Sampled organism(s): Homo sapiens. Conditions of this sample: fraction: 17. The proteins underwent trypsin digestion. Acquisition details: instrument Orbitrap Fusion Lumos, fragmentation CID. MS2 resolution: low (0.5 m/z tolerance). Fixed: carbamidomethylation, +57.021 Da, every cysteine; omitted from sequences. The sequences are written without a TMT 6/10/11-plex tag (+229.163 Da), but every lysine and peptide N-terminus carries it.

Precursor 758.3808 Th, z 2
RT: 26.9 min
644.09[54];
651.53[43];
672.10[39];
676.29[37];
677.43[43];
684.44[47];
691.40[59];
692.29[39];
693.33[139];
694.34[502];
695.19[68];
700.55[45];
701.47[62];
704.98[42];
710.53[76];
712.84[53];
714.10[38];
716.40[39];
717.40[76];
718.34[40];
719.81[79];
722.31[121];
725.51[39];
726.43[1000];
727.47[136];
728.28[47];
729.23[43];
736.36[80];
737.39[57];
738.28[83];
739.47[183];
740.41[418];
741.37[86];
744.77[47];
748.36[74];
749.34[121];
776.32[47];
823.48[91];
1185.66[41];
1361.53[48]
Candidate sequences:
* TSCDQSTMK	0.90
Modifications: only the fixed ones
Formula: C55[13C]8H108N14[15N]2O22S2
Calculated mass: 1514.7475 Da
Mass error: -0.3 ppm
Matched intensity: 10%
From protein: Divergent protein kinase domain 1A (DIPK1A, Q5T7M9)
Taxon: Homo sapiens
Order not fixed by the main ion series: S2-D4, Q5-K9
Peak annotations: 677.43 (y4-H2O), 693.33 (b4), 749.34 (p-H2O^2), 823.48 (y5), 1185.66 (y8)